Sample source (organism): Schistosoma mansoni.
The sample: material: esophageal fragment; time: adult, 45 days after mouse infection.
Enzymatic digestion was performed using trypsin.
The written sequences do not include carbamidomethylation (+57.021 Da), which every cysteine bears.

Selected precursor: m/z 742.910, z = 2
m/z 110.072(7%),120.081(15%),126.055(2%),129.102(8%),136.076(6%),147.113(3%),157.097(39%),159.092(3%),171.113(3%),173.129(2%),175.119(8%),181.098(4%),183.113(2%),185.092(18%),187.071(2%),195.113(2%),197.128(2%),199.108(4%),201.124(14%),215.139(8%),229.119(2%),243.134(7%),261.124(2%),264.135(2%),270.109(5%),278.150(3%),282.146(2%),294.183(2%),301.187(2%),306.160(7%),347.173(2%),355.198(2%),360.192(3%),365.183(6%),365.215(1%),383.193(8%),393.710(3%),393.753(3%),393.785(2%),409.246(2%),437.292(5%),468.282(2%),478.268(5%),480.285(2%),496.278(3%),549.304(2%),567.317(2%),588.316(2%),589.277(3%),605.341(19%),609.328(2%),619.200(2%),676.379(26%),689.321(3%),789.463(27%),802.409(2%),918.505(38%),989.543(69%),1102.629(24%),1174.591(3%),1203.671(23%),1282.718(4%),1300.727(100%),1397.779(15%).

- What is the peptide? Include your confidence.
  #1 SPPTLAELAPYVAR (confidence 99%)

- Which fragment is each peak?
  136.076  imm Y
157.097  a2
171.113  internal VA
175.119  y1
181.098  internal PT-H2O
185.092  b2
195.113  internal PP
197.128  internal TL-H2O
199.108  internal PT
215.139  internal TL
243.134  internal EL
261.124  internal PY
264.135  b3-H2O
282.146  b3
355.198  a4
360.192  internal PYV
365.183  b4-H2O
383.193  b4
409.246  internal PPTL
468.282  a5
478.268  b5-H2O
480.285  internal PPTLA
496.278  b5
549.304  b6-H2O
567.317  b6
588.316  y5-NH3
605.341  y5
609.328  internal PPTLAE
676.379  y6
789.463  y7
918.505  y8
989.543  y9
1102.629  y10
1203.671  y11
1282.718  y12-H2O
1300.727  y12
1397.779  y13

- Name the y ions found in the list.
  y1, y5, y6, y7, y8, y9, y10, y11, y12 and y13.